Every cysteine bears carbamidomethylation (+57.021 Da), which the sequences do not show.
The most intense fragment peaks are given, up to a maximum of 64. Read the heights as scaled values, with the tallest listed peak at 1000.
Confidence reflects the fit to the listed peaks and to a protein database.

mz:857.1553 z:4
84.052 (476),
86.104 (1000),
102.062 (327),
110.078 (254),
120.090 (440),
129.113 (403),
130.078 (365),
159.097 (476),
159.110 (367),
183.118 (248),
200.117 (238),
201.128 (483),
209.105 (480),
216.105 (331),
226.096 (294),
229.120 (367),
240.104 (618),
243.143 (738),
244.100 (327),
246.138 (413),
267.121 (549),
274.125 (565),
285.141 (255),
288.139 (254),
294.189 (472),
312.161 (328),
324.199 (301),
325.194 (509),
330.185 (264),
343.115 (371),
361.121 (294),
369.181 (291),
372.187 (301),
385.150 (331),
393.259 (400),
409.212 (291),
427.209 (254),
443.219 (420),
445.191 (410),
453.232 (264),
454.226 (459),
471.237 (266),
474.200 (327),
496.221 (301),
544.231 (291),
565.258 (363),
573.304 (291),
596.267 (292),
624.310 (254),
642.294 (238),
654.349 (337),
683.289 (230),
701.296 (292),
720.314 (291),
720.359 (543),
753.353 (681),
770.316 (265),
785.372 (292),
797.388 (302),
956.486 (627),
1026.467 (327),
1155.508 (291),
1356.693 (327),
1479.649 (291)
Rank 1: EVLESWANAEWFLNKEPLNECIEACVFK (0.60)
Observed mass: 3424.592 Da
Explained peaks: 753.35 = y6 | 229.12 = b2 | 1026.47 = y8 | 1155.51 = y9 | 471.24 = b4 | 453.23 = b4-H2O | 624.31 = y5

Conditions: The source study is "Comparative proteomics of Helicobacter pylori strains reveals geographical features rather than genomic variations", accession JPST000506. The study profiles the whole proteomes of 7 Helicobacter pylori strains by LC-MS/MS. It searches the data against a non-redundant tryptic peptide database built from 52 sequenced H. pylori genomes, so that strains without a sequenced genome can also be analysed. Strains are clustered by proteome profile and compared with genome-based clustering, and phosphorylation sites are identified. Experimental condition: organism: Helicobacter pylori. The digesting enzyme was trypsin.